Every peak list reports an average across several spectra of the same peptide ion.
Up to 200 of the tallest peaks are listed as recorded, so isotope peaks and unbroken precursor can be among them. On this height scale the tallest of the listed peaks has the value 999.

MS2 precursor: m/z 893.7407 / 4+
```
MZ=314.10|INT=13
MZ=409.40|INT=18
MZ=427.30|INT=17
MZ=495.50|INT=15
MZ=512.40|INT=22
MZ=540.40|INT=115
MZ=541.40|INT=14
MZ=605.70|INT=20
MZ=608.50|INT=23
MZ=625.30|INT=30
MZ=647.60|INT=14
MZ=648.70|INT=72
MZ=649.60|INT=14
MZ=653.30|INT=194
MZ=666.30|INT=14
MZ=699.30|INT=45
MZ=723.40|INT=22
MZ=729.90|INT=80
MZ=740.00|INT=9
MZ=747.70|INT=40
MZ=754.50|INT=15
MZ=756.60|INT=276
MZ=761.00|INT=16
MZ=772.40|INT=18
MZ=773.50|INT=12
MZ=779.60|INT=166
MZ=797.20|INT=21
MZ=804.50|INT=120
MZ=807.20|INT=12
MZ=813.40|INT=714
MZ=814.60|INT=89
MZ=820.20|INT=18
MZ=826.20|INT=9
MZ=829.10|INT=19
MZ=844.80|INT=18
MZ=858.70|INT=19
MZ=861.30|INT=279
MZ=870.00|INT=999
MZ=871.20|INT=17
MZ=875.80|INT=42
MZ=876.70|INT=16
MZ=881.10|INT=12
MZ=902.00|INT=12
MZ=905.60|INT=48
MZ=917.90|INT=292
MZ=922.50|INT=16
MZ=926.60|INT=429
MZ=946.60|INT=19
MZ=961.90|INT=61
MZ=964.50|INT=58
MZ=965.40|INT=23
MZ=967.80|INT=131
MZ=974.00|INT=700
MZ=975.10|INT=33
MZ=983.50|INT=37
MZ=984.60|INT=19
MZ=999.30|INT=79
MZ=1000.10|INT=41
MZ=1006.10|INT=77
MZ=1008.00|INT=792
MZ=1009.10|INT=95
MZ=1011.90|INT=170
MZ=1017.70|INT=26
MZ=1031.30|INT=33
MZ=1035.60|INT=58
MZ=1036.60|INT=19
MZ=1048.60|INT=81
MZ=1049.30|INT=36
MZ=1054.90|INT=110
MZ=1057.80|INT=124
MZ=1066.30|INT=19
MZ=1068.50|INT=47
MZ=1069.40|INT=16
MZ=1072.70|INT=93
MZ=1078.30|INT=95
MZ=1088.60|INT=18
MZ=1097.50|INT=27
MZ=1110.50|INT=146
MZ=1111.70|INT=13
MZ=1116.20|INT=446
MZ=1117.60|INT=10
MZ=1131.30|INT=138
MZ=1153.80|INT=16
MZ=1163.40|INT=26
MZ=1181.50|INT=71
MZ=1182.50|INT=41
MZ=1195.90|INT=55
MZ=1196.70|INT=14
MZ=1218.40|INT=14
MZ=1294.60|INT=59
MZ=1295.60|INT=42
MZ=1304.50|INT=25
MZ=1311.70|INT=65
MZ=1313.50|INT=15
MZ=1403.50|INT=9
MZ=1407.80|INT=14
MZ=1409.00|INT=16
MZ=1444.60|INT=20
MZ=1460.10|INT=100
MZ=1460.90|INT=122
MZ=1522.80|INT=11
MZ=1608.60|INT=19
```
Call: ILIAEIPTLAFEFVYIINNTSIIQDEVLSHR 0.99
PTMs: none | Calculated monoisotopic mass: 3570.9338 Da | Bonds covered: 16 of 30 | Protein match: DNA-directed RNA polymerases I and III subunit RPAC1 (rpc40, O94616) | Protein positions: 76-106 | Organism: Schizosaccharomyces pombe | Order taken from the database: P7-L9, N19-I23, Q24-R31
Peak assignments: [(540.40, "b5"), (541.40, "b5 iso1"), (653.30, "b6"), (723.40, "y6-NH3"), (729.90, "b13++"), (756.60, "y13++"), (779.60, "b14++"), (813.40, "y14++"), (861.30, "b15++ or y15-H2O++"), (870.00, "y15++"), (926.60, "y16++"), (964.50, "b9"), (974.00, "b17++ or y25+++"), (983.50, "y8"), (984.60, "y8 iso1"), (1008.00, "y17++"), (1011.90, "y26+++"), (1017.70, "b10-H2O"), (1031.30, "b18++"), (1035.60, "b10"), (1036.60, "b10 iso1"), (1048.60, "y18-H2O++ or y27-H2O+++"), (1054.90, "y27+++"), (1057.80, "y18++"), (1078.30, "y28+++"), (1116.20, "y29+++"), (1131.30, "y19++"), (1195.90, "y20++"), (1311.70, "b12"), (1460.10, "y25++")]

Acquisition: Sample origin: Schizosaccharomyces pombe. Peptide fragmentation: CID. Fragment tolerance: 0.5 m/z.